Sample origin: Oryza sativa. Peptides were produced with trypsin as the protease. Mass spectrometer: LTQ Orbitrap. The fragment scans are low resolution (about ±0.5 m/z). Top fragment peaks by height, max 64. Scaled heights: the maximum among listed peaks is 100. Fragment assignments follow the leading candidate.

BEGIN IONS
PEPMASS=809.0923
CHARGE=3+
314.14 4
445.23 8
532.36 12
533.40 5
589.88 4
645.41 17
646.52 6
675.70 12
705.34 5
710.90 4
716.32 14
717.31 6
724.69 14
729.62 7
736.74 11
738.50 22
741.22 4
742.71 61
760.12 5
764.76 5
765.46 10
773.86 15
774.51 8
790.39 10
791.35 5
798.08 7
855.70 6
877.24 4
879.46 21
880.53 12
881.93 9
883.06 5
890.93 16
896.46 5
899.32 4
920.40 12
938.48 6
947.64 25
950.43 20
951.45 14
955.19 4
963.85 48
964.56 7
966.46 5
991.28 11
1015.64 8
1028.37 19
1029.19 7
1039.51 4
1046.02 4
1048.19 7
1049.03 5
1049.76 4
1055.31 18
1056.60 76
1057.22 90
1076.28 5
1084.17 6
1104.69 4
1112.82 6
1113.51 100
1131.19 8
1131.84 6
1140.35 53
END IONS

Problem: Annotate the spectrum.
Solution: y4 445.23, y5 532.36, y6 645.41, y7 716.32, y8 879.46, y9 950.43, y10 1049.76, y13²⁺ 675.70, y14²⁺ 724.69, y17²⁺ 920.40, y18²⁺ 963.85, y19²⁺ 1028.37, y20²⁺ 1056.60, y21²⁺ 1113.51, y21³⁺ 742.71, b3 314.14, b14²⁺ 738.50, b15²⁺ 773.86, b17²⁺ 890.93, b18²⁺ 947.64, b19²⁺ 991.28, b20²⁺ 1055.31, b22²⁺ 1140.35, b17-H2O²⁺ 881.93, b22-H2O²⁺ 1131.19, y5 iso1 533.40, y6 iso1 646.52, y7 iso1 717.31, y8 iso1 880.53, y9 iso1 951.45

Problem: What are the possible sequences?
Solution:
- SLLGESNEFVGDKVAYALSQGLK, 0.99

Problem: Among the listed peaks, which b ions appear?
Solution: b3, b14, b15, b17, b18, b19, b20 and b22.

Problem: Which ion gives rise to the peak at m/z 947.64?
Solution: The ion b18²⁺ accounts for m/z 947.64: the first 18 residues (SLLGESNEFVGDKVAYAL), charge 2+.

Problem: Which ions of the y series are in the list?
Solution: y4, y5, y6, y7, y8, y9, y10, y13, y14, y17, y18, y19, y20 and y21.

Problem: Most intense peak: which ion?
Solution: The peak at m/z 1113.51 belongs to y21²⁺, i.e. the last 21 residues (LGESNEFVGDKVAYALSQGLK), charge 2+.